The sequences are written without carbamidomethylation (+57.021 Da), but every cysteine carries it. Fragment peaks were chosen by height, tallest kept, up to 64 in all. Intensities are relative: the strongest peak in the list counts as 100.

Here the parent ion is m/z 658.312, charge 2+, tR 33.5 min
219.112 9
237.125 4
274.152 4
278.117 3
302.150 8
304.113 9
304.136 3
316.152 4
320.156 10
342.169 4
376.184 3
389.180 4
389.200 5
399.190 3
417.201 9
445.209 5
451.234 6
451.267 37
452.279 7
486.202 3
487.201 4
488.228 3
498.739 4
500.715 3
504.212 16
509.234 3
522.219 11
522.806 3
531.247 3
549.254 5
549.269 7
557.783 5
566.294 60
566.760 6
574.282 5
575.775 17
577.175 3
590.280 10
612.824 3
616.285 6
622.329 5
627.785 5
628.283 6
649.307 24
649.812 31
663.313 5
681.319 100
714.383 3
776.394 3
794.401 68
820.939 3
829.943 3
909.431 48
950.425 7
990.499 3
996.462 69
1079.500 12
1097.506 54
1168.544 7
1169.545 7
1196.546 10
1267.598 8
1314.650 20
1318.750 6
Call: FATSDLN(+0.98)DLYR (99%)
Monoisotopic mass: 1314.6092 Da; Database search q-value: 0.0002; Protein: DNA-directed RNA polymerase subunit beta' (rpoC, Q9AAU1); Organism: Caulobacter vibrioides
Ion assignments: b2 at 219.11, b3-H2O at 302.15, int(TSD) at 304.11, int(SDL) at 316.15, b3 at 320.16, b4-H2O at 389.18, y3 at 451.27, y8^2 at 498.74, b5-H2O at 504.21, b5 at 522.22, y9^2 at 549.25, y4-NH3 at 549.27, y4 at 566.29, y10-H2O^2 at 575.78, precursor-H2O^2 at 649.31, precursor-H2O^2 M+1 at 649.81, y5-H2O at 663.31, y5 at 681.32, y6-H2O at 776.39, y6 at 794.40, y7 at 909.43, y8 at 996.46, y9-H2O at 1079.50, y9 at 1097.51, y10 at 1168.54, y10 M+1 at 1169.55

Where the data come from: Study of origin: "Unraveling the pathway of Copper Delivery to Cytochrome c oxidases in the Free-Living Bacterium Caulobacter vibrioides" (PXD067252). Derived from Caulobacter vibrioides NA1000. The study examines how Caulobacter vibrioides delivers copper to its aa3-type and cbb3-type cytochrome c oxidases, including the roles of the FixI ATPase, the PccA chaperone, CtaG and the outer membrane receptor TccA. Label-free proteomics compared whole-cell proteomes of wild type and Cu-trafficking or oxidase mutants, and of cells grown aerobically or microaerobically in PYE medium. Recorded for this sample: strain: NA1000; material: whole cells. Peptides were produced with trypsin as the protease. Acquired on timsTOF Pro.